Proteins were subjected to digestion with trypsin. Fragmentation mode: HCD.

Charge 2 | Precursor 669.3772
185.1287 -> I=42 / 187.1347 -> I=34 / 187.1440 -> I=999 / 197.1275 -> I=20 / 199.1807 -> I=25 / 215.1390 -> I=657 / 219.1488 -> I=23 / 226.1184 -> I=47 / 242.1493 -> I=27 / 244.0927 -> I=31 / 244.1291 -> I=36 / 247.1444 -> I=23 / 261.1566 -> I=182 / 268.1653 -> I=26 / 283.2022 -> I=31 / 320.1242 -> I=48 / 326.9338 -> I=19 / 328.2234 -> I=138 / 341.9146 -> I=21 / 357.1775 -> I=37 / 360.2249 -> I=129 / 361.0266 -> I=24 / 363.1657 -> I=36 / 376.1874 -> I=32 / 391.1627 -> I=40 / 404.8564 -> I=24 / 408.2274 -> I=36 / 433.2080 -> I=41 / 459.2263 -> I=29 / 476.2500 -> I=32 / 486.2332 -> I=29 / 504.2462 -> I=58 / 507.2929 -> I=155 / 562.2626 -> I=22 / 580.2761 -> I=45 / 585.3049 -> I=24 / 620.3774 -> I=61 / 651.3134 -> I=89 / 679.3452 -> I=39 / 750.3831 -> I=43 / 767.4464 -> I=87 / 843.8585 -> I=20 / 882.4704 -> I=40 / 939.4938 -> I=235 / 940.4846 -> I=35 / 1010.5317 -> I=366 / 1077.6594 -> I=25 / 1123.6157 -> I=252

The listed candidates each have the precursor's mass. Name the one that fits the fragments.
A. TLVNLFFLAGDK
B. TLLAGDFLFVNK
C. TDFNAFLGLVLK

B, which is TLLAGDFLFVNK. The b and y ions that match come to 2 for A, 11 for B and 0 for C.

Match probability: 99%
Peak identities: 185.13: internal LA | 187.14: a2 | 197.13: b2-18 | 215.14: b2 | 219.15: internal FV-28 | 242.15: internal LAG | 244.09: internal AGD | 244.13: y2-17 | 247.14: internal FV | 261.16: y2 | 320.12: internal GDF | 328.22: b3 | 357.18: internal LAGD | 360.22: y3 | 376.19: internal DFL | 391.16: internal AGDF | 408.23: internal FLF | 433.21: internal GDFL | 507.29: y4 | 620.38: y5 | 767.45: y6 | 882.47: y7 | 939.49: y8 | 1010.53: y9 | 1123.62: y10